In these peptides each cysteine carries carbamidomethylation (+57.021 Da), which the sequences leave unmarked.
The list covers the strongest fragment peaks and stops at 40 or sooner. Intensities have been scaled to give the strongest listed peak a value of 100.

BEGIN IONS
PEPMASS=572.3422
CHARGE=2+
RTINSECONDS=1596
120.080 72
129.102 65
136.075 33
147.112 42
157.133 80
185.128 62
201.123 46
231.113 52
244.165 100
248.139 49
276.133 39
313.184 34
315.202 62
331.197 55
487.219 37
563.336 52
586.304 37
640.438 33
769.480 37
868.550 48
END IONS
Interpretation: QFVEVIIAPK (prob. 99%)
Mods: none
Mass error: -0.1 ppm
Observed mass: 1142.670 Da
Fragment assignments:
120.080 → Imm-F
129.102 → y1-H2O
147.112 → y1
157.133 → int IA-CO
185.128 → int IA
244.165 → y2
248.139 → a2
276.133 → b2
315.202 → y3
487.219 → b4-NH3
563.336 → p-H2O^2+
640.438 → y6
769.480 → y7
868.550 → y8

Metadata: Sample details: material: biological traces on historical clothing; extract: SDS-PAGE single band, trypsin digest. Proteins were cut into peptides with trypsin. The data come from Orbitrap Astral.